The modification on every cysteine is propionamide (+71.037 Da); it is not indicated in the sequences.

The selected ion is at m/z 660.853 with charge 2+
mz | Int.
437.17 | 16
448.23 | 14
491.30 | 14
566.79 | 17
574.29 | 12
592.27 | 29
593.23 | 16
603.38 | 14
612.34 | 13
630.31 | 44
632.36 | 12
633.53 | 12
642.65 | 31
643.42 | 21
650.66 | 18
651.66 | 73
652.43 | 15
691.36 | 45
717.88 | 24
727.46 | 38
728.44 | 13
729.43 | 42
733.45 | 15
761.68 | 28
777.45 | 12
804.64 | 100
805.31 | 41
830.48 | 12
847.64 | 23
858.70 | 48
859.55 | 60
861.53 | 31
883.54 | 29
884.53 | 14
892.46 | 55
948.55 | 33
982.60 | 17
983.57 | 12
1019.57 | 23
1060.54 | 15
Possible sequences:
1. GMLASGIVTMVNK: 99%
Modified residues: none
Molecular formula: C56H101N15O17S2
Bond coverage: 10 of 12
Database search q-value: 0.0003
Neutral mass: 1319.691 Da
Residues the ladder does not order: M10-V11, N12-K13
Annotated peaks: 491.30: y4, 566.79: y11^2+, 574.29: y5-H2O, 592.27: y5, 612.34: b7-H2O, 630.31: b7, 632.36: y12^2+, 651.66: precursor-H2O^2+, 691.36: y6, 729.43: b8, 804.64: y7, 830.48: b9, 861.53: y8, 948.55: y9, 1019.57: y10, 1060.54: b11

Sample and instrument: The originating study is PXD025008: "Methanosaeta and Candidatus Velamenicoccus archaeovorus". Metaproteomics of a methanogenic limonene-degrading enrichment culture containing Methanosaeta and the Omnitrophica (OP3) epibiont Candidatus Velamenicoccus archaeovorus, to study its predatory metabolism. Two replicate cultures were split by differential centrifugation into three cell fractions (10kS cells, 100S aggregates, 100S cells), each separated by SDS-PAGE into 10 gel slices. Digestion of the proteins employed trypsin. The measurements used LTQ Orbitrap Velos as the mass spectrometer and CID for fragmentation. Fragment tolerance: 0.5 m/z.